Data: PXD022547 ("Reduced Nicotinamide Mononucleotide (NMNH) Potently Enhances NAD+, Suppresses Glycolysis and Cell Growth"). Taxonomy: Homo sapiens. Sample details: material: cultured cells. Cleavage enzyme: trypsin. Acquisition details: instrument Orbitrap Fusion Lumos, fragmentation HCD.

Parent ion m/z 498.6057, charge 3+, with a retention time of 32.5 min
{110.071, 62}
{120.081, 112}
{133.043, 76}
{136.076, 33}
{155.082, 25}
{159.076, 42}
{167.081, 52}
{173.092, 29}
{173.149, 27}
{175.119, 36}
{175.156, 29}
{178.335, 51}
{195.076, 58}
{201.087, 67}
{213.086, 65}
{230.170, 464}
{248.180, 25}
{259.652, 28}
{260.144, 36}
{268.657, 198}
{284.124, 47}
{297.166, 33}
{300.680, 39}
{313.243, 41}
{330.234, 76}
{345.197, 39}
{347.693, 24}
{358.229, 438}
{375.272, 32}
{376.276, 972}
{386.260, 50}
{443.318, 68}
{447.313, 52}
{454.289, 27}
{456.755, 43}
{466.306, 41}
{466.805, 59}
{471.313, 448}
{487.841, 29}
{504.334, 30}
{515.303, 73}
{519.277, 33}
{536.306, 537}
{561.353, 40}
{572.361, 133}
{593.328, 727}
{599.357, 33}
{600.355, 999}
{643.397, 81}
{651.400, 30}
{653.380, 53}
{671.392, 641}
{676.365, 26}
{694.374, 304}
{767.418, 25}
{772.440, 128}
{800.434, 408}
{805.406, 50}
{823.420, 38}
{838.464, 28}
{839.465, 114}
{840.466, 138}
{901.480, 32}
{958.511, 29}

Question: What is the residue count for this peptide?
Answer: Residue count: 9.

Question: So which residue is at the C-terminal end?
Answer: Lysine, written K.

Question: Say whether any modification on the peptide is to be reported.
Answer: Yes, this peptide has a TMT 6/10/11-plex tag on the N-terminus, carbamidomethylation on C8 and a TMT 6/10/11-plex tag on K9.

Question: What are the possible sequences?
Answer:
* [+229.1629]-QLEAETGC[+57.0215]K[+229.1629] (0.99)

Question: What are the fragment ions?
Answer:
| m/z | ion |
|---|---|
| 133.043 | immonium C(cam) |
| 159.076 | internal-TG |
| 173.092 | internal-EA-CO |
| 201.087 | internal-EA |
| 230.170 | tag ion |
| 260.144 | y2-NH3++ |
| 268.657 | y2++ |
| 297.166 | y3++ |
| 330.234 | a1 |
| 347.693 | y4++ |
| 358.229 | b1 |
| 376.276 | y1 |
| 443.318 | a2 |
| 454.289 | b2-NH3 |
| 471.313 | b2 |
| 519.277 | y2-NH3 |
| 536.306 | y2 |
| 572.361 | a3 |
| 593.328 | y3 |
| 600.355 | b3 |
| 643.397 | a4 |
| 653.380 | b4-H2O |
| 671.392 | b4 |
| 676.365 | y4-H2O |
| 694.374 | y4 |
| 772.440 | a5 |
| 800.434 | b5 |
| 805.406 | y5-H2O |
| 823.420 | y5 |
| 901.480 | b6 |
| 958.511 | b7 |

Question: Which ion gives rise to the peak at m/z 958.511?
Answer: m/z 958.511 is labelled b7, which refers to the first 7 residues (QLEAETG), charge 1+.

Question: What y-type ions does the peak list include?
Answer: y1, y2, y3, y4 and y5.

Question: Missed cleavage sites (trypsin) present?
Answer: Zero.

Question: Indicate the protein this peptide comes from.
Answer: KH domain-containing RNA-binding protein QKI (QKI, Q96PU8), residues 112 to 120.